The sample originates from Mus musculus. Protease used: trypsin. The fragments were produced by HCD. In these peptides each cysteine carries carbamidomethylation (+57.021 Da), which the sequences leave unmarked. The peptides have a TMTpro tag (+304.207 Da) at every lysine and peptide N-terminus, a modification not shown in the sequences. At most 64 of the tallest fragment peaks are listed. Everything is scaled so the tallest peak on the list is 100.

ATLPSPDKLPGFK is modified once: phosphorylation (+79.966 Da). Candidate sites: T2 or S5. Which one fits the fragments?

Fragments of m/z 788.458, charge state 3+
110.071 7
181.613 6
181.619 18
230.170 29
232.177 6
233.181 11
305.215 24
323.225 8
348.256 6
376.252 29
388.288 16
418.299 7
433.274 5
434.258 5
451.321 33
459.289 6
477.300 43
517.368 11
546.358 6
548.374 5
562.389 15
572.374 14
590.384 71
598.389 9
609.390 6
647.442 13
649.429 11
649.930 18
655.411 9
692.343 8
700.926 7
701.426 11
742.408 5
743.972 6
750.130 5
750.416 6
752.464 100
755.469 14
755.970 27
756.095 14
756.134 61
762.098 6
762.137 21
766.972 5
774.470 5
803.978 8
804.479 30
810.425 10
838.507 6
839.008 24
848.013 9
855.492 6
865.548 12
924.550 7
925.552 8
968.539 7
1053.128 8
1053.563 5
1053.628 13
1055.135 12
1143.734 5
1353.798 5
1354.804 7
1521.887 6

The fragment evidence, b2 at 477.300 and b3 at 590.384, agrees with S5 but not with T2. It sits on S5: ATLPS[+79.9663]PDKLPGFK.

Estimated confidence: confident, 99%
Fragment assignments: 451.321 [y1]; 598.389 [y2]; 655.411 [y3]; 752.464 [y4]; 865.548 [y5]; 433.274 [y5^2+]; 649.429 [y6^2+]; 755.469 [y8^2+]; 376.252 [b1]; 477.300 [b2]; 590.384 [b3]; 838.507 [y10-H3PO4^2+]; 459.289 [b2-H2O]; 572.374 [b3-H2O]; 968.539 [b7-H3PO4]; 700.926 [b8-H3PO4^2+]; 348.256 [a1]; 562.389 [a3]; 305.215 [tag ion]; 649.930 [y6^2+ 13C]; 701.426 [b8-H3PO4^2+ 13C]